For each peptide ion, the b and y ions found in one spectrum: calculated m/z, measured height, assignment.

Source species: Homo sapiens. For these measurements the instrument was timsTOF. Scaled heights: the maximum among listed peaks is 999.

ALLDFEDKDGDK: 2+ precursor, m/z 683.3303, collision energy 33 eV
298.21	537 "b3"
413.24	556 "b4"
434.19	895 "y4"
677.31	792 "y6"
689.35	292 "b6"
806.35	980 "y7"
953.42	999 "y8"
1068.45	537 "y9"
1181.53	254 "y10"
1219.55	650 "b11"

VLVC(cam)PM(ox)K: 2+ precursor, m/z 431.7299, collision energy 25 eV
294.15	999 "y2"
391.20	585 "y3"
551.23	756 "y4"
650.30	90 "y5"
763.38	792 "y6"

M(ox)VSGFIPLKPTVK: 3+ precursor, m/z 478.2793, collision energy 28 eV
347.23	305 "y3"
391.76	761 "y7++"
444.28	999 "y4"
538.23	390 "b5"
572.38	451 "y5"
593.86	414 "y11++"
643.40	408 "y12++"
651.32	426 "b6"
685.46	432 "y6"
782.51	500 "y7"

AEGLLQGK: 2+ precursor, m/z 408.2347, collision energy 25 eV
332.19	510 "y3"
445.28	496 "y4"
558.36	622 "y5"
615.38	999 "y6"
744.43	496 "y7"

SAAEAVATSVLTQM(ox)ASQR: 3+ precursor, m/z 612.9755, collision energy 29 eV
359.16	431 "b4"
390.21	431 "y3"
430.19	192 "b5"
461.25	506 "y4"
475.74	944 "y8++"
525.27	760 "y9++"
529.26	534 "b6"
600.30	691 "b7"
608.28	623 "y5"
654.83	588 "y12++"
701.35	322 "b8"
736.34	410 "y6"
837.39	643 "y7"
887.45	376 "b10"
950.47	999 "y8"
1049.54	233 "y9"

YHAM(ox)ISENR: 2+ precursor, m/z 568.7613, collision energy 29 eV
301.13	999 "b2"
372.17	371 "b3"
505.24	356 "y4"
618.32	319 "y5"
765.36	471 "y6"
836.39	183 "y7"

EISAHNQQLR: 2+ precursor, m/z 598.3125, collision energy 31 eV
544.32	827 "y4"
652.30	698 "b6"
658.36	945 "y5"
780.36	591 "b7"
795.42	999 "y6"
866.46	924 "y7"
953.49	817 "y8"
1066.58	655 "y9"

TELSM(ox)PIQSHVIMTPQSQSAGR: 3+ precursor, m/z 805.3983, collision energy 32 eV
231.10	763 "b2"
344.18	348 "b3"
390.21	522 "y4"
415.71	999 "y8++"
431.21	471 "b4"
466.23	539 "y9++"
531.75	948 "y10++"
570.77	612 "b10++"
578.25	331 "b5"
620.31	791 "b11++"
676.85	505 "b12++"
733.36	488 "y7"
742.37	432 "b13++"
749.88	483 "y14++"
788.39	365 "b7"
813.90	573 "y15++"
830.41	954 "y8"
918.97	382 "y17++"
931.46	494 "y9"
992.49	606 "y18++"
1036.01	943 "y19++"
1062.50	320 "y10"
1092.55	808 "y20++"
1140.54	73 "b10"
1157.07	494 "y21++"
1175.58	365 "y11"
1274.65	387 "y12"
1352.69	230 "b12"
1483.73	157 "b13"

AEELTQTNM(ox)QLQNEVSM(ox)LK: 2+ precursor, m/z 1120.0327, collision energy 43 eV
494.26	507 "y4"
544.26	246 "b5"
672.32	484 "b6"
722.38	721 "y6"
773.37	999 "b7"
836.42	428 "y7"
887.41	531 "b8"
964.48	602 "y8"
1034.45	587 "b9"
1162.50	626 "b10"
1205.62	714 "y10"
1275.59	468 "b11"
1352.65	579 "y11"
1466.70	380 "y12"
1567.75	516 "y13"
1695.80	365 "y14"

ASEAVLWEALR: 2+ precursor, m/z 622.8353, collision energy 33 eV
359.16	423 "b4"
359.24	99 "y3"
458.22	635 "b5"
488.28	556 "y4"
674.36	562 "y5"
787.45	999 "y6"
886.51	370 "y7"
957.47	437 "b9"
957.55	483 "y8"

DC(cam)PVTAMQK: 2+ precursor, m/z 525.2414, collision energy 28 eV
276.06	251 "b2"
406.21	169 "y3"
477.25	96 "y4"
573.23	93 "b5"
578.30	114 "y5"
677.37	111 "y6"
774.42	999 "y7"

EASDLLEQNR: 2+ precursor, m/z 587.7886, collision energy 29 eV
403.15	221 "b4"
417.22	372 "y3"
516.23	362 "b5"
546.26	999 "y4"
629.31	315 "b6"
659.35	181 "y5"
772.43	543 "y6"
887.46	610 "y7"
974.49	201 "y8"

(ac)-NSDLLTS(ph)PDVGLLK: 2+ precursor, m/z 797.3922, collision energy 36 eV
260.20	224 "y2"
359.12	999 "b3"
373.28	114 "y3"
430.30	200 "y4"
472.20	312 "b4"
529.37	249 "y5"
585.29	93 "b5"
644.40	183 "y6"
686.34	191 "b6"
741.45	288 "y7"
908.45	213 "y8"
1009.50	420 "y9"
1122.58	246 "y10"
1164.48	49 "b10"
1221.50	53 "b11"
1235.66	167 "y11"
1350.69	64 "y12"
1447.67	105 "b13"

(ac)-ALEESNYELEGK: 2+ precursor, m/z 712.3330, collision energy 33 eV
333.18	560 "y3"
356.18	598 "b3"
446.26	893 "y4"
485.22	560 "b4"
572.26	431 "b5"
575.30	492 "y5"
686.30	356 "b6"
738.37	522 "y6"
849.36	401 "b7"
852.41	598 "y7"
939.44	999 "y8"
978.41	507 "b8"
1068.48	477 "y9"
1197.53	643 "y10"